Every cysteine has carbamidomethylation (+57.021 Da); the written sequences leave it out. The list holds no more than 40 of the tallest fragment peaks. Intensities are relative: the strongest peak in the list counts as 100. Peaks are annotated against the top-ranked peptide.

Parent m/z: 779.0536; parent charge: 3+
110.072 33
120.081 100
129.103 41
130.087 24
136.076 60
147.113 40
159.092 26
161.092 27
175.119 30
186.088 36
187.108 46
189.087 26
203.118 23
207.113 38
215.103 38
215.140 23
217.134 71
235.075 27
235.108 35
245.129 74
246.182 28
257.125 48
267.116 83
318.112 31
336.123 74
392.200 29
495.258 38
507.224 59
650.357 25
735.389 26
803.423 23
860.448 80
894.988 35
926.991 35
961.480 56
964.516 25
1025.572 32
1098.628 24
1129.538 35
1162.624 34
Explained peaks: y1+ +K 147.113, y2+ +V 246.182, y6+ 650.357, y9+ +YLV 1025.572, y10+ +H 1162.624, y16++ 926.991, b2+ +TS 189.087, b3+ +M[Oxidation] 336.123, y1-H2O+ 129.103, y1-NH3+ 130.087, y10-CH4SO+ 1098.628, y16-CH4SO++ 894.988, b3-H2O+ 318.112, a2+ 161.092, int FPF 392.200, int PFFD 507.224, imm(H) 110.072, imm(F) 120.081, imm(Y) 136.076
Candidate peptides: {"TSM[Oxidation]FPFFDIAHYLVSVM[Oxidation]AVK": "90%"}
Mods: oxidation on M3 and oxidation on M17
Chemical formula: C110H163N23O29S2
Calculated mass: 2334.1428 Da
Bonds covered: 8 of 19
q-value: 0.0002
Protein: Trimeric intracellular cation channel type B (TMEM38B, Q9NVV0)
Location: 15-34
Stretches of unproven order: T1-S2, P5-A10, Y12-V14, S15-A18

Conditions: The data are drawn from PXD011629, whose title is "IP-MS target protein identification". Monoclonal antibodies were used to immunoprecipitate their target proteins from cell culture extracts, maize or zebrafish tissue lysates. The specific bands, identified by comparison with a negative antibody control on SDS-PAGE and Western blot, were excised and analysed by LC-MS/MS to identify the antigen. Conditions of this sample: material: SDS-PAGE gel band of immunoprecipitate; treatment: immunoprecipitation with monoclonal antibody; extract: antibody pull-down, in-gel digest. The enzyme used for digestion was trypsin. Fragmentation by HCD.